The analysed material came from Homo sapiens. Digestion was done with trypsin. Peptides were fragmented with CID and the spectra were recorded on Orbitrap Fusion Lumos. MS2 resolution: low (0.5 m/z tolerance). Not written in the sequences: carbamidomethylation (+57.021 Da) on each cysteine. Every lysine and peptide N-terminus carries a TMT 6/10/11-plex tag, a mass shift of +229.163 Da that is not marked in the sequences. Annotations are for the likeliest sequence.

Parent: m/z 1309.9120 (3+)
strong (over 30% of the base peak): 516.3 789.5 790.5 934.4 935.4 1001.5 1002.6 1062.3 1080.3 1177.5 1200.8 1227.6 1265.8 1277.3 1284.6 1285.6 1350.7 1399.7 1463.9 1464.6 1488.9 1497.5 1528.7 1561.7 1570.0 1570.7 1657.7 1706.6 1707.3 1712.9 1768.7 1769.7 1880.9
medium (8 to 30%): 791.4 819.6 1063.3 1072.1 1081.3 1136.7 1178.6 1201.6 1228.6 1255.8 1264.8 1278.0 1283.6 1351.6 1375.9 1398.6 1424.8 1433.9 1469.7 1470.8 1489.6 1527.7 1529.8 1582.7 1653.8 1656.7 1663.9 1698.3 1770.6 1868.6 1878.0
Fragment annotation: y6 789.5, y8 +PD 1001.5, y10 +PE 1227.6, y11 +G 1284.6, y13 +EN(deam) 1528.7, y14 +E 1657.7, y18++ 1080.3, y23++ 1375.9, y24++ +D 1433.9, y25++ +Q 1497.5, y29++ 1706.6, b3 +NGD 516.3, b7 934.4, b9 +QD 1177.5, b11 +EY 1469.7, b12 +I 1582.7, b13 +A 1653.8, b14 +D 1768.7, b19++ 1200.8, b20++ +E 1264.8, b24++ 1463.9, b26++ +PD 1570.0, b28++ +WV 1712.9, b29++ +L 1769.7, y24-H2O++ 1424.8, b31-H2O++ 1868.6, y12 or b23++ 1399.7, y6 isotope 790.5, b7 isotope 935.4, y8 isotope 1002.6, b9 isotope 1178.6, y10 isotope 1228.6, y11 isotope 1285.6, b11 isotope 1470.8, y13 isotope 1529.8
Proposed sequence: NGDGFVDQDEYIADMFSHEEN(deam)GPEPDWVLSER
Confidence: low, 45%
Alternative assignments: NGDGFVDQDEYIADMFSHEENGPEPDWVLSER isolated at M+1, very low, 20%
Either deamidation, or the instrument picked a heavier isotope.